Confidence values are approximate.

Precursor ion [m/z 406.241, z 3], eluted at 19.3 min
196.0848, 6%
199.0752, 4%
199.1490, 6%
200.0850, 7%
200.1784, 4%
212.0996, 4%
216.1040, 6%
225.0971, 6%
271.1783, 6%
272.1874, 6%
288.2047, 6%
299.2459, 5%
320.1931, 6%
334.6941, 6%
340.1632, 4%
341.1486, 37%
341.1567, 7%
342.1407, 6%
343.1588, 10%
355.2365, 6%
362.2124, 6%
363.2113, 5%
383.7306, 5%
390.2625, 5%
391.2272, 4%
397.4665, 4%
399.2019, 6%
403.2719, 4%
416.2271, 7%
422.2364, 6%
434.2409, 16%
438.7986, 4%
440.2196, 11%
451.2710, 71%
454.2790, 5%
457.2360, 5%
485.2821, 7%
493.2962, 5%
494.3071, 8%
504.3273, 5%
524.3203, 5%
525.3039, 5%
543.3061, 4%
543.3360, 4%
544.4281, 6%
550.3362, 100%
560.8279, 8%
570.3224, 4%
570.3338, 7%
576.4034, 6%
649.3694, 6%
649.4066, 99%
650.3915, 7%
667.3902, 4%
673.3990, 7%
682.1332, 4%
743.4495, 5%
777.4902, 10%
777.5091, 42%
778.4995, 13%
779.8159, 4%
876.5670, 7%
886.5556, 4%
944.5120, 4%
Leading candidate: PNEVKVVYLR (0.99)
Modifications: none | Calculated mass: 1215.6976 Da | Explained intensity: 57% | Cleavages seen: 7 of 9 | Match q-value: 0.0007 | Protein match: Large ribosomal subunit protein uL11 (Rpl12, P35979) | Protein positions: 7-16 | Protein's organism: Mus musculus | Observed mass: 1215.701 Da
Assignments:
  550.3362 y4
  649.4066 y5
  451.2710 y3
  341.1486 b3
  434.2409 y3-17
  440.2196 b4
  777.4902 y6
  494.3071 y8-18^2+
  876.5670 y7
  271.1783 y2-17
  362.2124 int. VVY
  288.2047 y2
  649.3694 b6-18
  383.7306 b7^2+
  212.0996 b2
  667.3902 b6

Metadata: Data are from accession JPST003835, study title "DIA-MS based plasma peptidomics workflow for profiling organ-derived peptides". Sample origin: Mus musculus. The sample: material: liver; extract: endogenous peptide extract. Take into account that no protease digestion was applied to these peptides. Tandem mass spectra were obtained on timsTOF HT.